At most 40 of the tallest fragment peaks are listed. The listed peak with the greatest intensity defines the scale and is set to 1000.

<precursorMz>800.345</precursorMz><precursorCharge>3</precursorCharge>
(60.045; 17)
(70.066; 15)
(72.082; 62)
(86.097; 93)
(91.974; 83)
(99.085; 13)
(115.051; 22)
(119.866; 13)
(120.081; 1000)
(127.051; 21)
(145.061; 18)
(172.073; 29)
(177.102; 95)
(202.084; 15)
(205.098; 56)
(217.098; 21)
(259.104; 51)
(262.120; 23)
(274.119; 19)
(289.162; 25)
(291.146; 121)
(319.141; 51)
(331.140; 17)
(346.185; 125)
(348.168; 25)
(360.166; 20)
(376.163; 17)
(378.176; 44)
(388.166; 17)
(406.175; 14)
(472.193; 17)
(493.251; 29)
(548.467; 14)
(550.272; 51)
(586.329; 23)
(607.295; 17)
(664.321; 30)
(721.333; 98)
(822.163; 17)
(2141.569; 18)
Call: GGGFGGGSSFGGGSGFSGGGFGGGGFGGGR - highly likely
Elemental formula: C103H139N33O35; Calculated mass: 2398.0111 Da; Intensity explained: 80%; Backbone bonds with an ion: 11 of 29; Observed mass: 2398.013 Da; Residues whose order the peaks leave open: G6-F21, G28-R30
Peak labels: {"289.16": "y3", "346.19": "y4", "493.25": "y5", "550.27": "y6", "607.30": "y7", "664.32": "y8", "721.33": "y9", "115.05": "b2", "172.07": "b3", "319.14": "b4", "376.16": "b5", "472.19": "b7-H2O", "291.15": "a4", "348.17": "a5", "127.05": "GS-H2O internal", "145.06": "GS internal", "177.10": "GF-CO internal", "202.08": "GGS internal", "205.10": "GF internal", "259.10": "GGGS internal", "262.12": "GGF internal", "60.05": "imm S", "120.08": "imm F"}

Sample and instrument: Biological source: Homo sapiens. Experimental condition: method: AP-MS (GFP affinity purification); treatment: bait MCM5. Tandem mass spectra were obtained by HCD.